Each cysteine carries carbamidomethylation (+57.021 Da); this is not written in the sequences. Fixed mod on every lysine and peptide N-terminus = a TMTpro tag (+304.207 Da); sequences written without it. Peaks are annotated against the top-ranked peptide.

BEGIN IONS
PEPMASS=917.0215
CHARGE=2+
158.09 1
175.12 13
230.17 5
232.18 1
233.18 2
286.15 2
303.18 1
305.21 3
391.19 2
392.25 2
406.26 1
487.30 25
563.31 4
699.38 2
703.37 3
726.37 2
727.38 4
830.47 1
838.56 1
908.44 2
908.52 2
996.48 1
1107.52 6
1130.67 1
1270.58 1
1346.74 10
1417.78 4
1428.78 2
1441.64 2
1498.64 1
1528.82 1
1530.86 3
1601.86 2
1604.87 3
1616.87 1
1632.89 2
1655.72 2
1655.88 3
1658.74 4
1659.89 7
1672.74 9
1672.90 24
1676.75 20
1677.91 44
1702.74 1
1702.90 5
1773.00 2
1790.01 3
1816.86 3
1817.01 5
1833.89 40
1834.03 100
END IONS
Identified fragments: y1 +R = 175.12, y2 +Q = 303.18, y4 +AI = 487.30, y6 +TD = 703.37, b1 +T = 406.26, b2 +K = 838.56, b4 +YE = 1130.67, b6 +TD = 1346.74, b7 +A = 1417.78, b8 +I = 1530.86, y1-NH3 = 158.09, y2-NH3 = 286.15, prec-NH3++ = 908.52, whole tag = 305.21
What it could be:
* TKYETDAIQR 99%
Modified residues: only the fixed ones
Molecular formula: C68[13C]14H135N17[15N]4O25
Theoretical neutral mass: 1832.0289 Da
Intensity explained: 18%
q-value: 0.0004
Measured neutral mass: 1832.028 Da

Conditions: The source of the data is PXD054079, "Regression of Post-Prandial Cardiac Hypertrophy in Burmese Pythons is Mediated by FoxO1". The sample material stems from Python bivittatus. Conditions of this sample: material: heart ventricle tissue; mixed: pooled feeding timepoints (TMT multiplex). Protease: trypsin. The instrument was Q Exactive HF-X. Charge deconvolution was applied to those fragments whose charge was readable.